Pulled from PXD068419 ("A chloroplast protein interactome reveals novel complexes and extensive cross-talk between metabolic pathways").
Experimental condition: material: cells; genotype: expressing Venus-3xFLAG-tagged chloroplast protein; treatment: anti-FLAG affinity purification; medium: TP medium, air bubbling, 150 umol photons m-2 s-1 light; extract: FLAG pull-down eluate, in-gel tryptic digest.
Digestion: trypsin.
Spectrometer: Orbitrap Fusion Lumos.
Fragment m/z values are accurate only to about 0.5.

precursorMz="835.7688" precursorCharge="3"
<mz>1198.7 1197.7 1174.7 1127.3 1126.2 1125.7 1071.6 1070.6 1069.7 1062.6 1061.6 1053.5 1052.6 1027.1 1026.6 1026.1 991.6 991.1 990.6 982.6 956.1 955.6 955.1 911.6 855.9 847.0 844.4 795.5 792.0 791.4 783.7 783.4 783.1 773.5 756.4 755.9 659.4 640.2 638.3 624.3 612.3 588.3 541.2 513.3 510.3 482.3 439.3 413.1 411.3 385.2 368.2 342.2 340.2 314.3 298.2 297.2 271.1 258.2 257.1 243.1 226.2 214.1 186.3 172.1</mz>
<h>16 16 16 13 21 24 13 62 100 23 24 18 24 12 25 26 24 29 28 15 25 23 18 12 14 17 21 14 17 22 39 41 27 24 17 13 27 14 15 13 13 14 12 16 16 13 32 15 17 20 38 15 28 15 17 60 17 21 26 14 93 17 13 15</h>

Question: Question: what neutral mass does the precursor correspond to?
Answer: First m/z − 1.00728, then × 3: 2504.285 Da.

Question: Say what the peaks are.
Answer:
y5: 588.3
y6 +A: 659.4
y7 +N: 773.5
y8 +A: 844.4
y10 +PQ: 1069.7
y11 +K: 1197.7
y15(2+): 755.9
y16(2+) +A: 791.4
y17(2+) +Q: 855.9
y19(2+) +AQ: 955.1
y20(2+) +A: 990.6
y21(2+) +A: 1026.1
y22(2+) +A: 1061.6
y24(2+) +GA: 1125.7
y25(3+) +P: 783.4
y3-H2O: 385.2
y4-H2O: 513.3
y10+i: 1070.6

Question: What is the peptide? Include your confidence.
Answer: GTPGAAAAAQQAAGGKKPQANAGQQQK
Assignment confidence: confident

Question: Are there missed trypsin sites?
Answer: Yes; the enzyme missed 1, after K16.